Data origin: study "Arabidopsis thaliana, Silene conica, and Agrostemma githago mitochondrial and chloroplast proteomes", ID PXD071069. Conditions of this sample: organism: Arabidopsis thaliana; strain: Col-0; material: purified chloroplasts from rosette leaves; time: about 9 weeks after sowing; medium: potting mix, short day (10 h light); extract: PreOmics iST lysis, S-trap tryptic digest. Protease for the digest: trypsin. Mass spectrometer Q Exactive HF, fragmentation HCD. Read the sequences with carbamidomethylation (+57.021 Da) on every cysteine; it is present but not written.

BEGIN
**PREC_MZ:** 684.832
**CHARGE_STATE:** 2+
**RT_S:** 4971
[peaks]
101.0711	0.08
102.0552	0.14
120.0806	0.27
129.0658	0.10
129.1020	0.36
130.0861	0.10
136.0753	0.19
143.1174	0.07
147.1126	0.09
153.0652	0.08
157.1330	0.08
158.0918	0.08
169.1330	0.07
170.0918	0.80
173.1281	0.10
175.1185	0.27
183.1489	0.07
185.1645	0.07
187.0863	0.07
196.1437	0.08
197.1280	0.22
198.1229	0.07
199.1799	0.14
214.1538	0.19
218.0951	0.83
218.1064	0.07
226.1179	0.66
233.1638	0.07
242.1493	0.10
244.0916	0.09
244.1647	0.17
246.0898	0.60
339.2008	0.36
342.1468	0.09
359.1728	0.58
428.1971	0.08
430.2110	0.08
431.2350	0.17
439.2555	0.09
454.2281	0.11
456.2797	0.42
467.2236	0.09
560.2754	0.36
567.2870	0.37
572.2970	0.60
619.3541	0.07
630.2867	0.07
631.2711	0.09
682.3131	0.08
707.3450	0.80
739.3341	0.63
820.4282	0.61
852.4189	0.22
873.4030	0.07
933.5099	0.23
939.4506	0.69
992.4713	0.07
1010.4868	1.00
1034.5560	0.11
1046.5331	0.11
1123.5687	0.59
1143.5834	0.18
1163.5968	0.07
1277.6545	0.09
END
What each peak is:
101.0711 imm(Q)
136.0753 imm(Y)
158.0918 y1-17
175.1185 y1
218.0951 a2
244.0916 int(DQ)
246.0898 b2
342.1468 b3-17
359.1728 b3
430.2110 b4
567.2870 y4
682.3131 y5
739.3341 y6
852.4189 y7
939.4506 y8
992.4713 y9-18
1010.4868 y9
1123.5687 y10
Possible peptides: {"NMLASLGDQYTR": "very strong"}
Chemical formula: C57H93N17O20S; Monoisotopic mass: 1367.6503 Da; Cleavages seen: 8 of 11; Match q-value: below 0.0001
Probably mixed in: QLENYKNETILFEQQR (3+, m/z 685.02): b2 242.1493, y3 431.2350, y4 560.2754, y5 707.3450, y6 820.4282, y7 933.5099, y8 1034.5560, y9 1163.5968